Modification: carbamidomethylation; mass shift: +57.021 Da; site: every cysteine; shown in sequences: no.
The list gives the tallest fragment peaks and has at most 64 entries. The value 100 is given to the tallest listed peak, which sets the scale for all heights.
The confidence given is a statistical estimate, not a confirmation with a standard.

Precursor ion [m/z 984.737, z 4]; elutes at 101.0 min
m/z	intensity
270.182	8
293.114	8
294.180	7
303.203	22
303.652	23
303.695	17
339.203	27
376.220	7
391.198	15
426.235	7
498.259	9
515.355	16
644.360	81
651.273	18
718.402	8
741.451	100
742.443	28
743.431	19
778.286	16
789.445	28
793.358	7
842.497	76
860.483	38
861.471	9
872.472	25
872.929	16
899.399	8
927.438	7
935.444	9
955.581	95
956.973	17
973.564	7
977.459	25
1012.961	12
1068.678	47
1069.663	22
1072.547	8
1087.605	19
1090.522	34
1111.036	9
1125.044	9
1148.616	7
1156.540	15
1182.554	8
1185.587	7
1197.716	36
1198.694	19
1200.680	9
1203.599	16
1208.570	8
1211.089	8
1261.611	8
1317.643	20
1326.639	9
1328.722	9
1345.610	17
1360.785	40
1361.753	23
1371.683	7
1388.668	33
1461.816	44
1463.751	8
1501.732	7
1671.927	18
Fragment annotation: 376.220 [y3] | 651.273 [b5] | 718.402 [y6] | 789.445 [y7] | 860.483 [y8] | 973.564 [y9] | 1087.605 [y10] | 1200.680 [y11]
Candidates:
#1 (-17.03)-QYVNYM(+15.99)NAQLGIHQTYNTATSPLQLNLAAQTIQTK (prob. 60%)
Precursor neutral mass: 3934.919 Da

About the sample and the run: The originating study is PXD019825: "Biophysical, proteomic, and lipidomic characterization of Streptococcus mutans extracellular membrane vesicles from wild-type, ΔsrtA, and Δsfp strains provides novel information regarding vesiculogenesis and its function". Source organism: Streptococcus mutans serotype C. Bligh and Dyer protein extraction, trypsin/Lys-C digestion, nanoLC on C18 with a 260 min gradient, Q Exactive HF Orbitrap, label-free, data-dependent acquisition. Proteins were subjected to digestion with trypsin. Instrument for these spectra: Q Exactive HF.